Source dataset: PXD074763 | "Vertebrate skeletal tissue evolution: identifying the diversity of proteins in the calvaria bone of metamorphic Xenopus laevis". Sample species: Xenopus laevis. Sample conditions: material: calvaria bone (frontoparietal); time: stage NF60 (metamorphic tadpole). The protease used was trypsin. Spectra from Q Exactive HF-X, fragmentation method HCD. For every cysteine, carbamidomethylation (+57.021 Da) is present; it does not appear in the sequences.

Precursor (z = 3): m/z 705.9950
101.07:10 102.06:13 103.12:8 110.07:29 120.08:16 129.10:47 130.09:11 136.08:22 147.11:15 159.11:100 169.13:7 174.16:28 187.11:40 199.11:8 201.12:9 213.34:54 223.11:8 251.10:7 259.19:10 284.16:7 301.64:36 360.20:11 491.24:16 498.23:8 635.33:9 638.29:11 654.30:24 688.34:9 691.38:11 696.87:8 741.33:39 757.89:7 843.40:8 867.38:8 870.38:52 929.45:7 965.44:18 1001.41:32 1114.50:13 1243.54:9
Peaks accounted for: 360.20 = y(3) | 491.24 = y(4) | 654.30 = y(5) | 741.33 = y(6) | 870.38 = y(7) | 1001.41 = y(8) | 1114.50 = y(9) | 1243.54 = y(10) | 843.40 = y(14)(2+) | 965.44 = y(16)(2+) | 187.11 = b(2) | 159.11 = a(2) | 223.11 = internal SY-CO | 251.10 = internal SY | 101.07 = immonium Q | 102.06 = immonium E | 136.08 = immonium Y
Peptide matches:
- SVEDKGEKELMESYMQGR	0.99
Theoretical neutral mass: 2114.9613 Da
Bonds covered: 10 of 17
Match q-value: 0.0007